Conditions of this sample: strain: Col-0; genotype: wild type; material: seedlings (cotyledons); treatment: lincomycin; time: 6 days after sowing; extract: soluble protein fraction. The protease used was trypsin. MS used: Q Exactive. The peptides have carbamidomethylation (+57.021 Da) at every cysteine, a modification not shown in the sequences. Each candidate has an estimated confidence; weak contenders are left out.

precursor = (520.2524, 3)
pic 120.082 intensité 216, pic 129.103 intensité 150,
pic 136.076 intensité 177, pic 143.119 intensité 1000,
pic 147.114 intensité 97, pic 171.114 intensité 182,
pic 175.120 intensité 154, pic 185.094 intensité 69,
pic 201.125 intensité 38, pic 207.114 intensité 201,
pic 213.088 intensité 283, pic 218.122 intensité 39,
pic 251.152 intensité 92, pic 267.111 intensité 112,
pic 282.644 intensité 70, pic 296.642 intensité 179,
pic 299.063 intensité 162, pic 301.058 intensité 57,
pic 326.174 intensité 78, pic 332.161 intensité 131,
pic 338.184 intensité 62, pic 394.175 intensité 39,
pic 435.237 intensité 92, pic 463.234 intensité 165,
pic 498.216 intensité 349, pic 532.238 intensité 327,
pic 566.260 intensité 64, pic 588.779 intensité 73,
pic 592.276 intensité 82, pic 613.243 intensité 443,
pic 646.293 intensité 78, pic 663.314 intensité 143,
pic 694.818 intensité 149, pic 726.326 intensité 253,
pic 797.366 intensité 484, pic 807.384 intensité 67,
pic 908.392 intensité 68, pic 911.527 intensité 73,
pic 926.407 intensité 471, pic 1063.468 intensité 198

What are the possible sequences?
GIPDIHEAIDCYR
Conf.: 0.99
Other possibilities: none close

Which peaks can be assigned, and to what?
136.076 -> Imm-Y, 143.119 -> a2, 171.114 -> b2, 175.120 -> y1, 185.094 -> internal PD-CO, 213.088 -> internal PD, 251.152 -> internal IH, 267.111 -> internal HE, 326.174 -> internal IPD, 338.184 -> y2, 463.234 -> internal PDIH, 498.216 -> y3, 532.238 -> y8(2+), 588.779 -> y9(2+), 592.276 -> internal PDIHE, 613.243 -> y4, 646.293 -> y10(2+), 663.314 -> internal PDIHEA, 694.818 -> y11(2+), 726.326 -> y5, 797.366 -> y6, 908.392 -> y7-H2O, 926.407 -> y7, 1063.468 -> y8

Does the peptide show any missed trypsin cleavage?
Missed cleavages: none.

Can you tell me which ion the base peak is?
At m/z 143.119: a2, corresponding to the first 2 residues (GI), charge 1+, minus CO.

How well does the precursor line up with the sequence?
Theory gives m/z 520.2488; the error is then +6.9 ppm.

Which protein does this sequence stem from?
Homoarginine-6-hydroxylase 2-ODD-C23.1 (2ODDC23.1, Q84MB6), residues 102 to 114 (shared; other genes: 1).